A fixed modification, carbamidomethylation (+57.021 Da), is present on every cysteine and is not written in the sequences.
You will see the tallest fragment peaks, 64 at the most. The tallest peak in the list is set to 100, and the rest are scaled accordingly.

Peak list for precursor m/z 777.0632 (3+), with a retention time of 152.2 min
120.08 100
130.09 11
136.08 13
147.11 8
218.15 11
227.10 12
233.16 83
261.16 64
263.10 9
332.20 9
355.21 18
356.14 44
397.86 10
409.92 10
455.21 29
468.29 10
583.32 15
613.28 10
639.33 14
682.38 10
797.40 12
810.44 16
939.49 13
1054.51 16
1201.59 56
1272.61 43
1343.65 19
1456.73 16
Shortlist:
* LFASPEEVLAAFDEGAVDLHAK: 99%
Modifications: none
Molecular formula: C106H161N25O34
Theoretical neutral mass: 2328.1638 Da
Matched intensity: 92%
Bonds covered: 15 of 21
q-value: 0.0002
Peak identities:
y1 147.11
y2 218.15
y3 355.21
y4 468.29
y5 583.32
y6 682.38
y8 810.44
y9 939.49
y10 1054.51
y11 1201.59
y12 1272.61
y13 1343.65
y14 1456.73
b2 261.16
b3 332.20
y1-NH3 130.09
a2 233.16
internal PE 227.10
internal FD 263.10
internal PEE 356.14
internal PEEV 455.21
internal PEEVLA 639.33
F immonium 120.08

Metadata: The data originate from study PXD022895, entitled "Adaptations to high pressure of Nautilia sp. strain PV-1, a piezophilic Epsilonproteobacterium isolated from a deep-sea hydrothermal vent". Sample origin: Nautilia sp. PV-1. The sample: strain: PV-1; material: cells; genome: NZ_CP026530. Protease for the digest: trypsin. Mass spectrometer used: Q Exactive HF.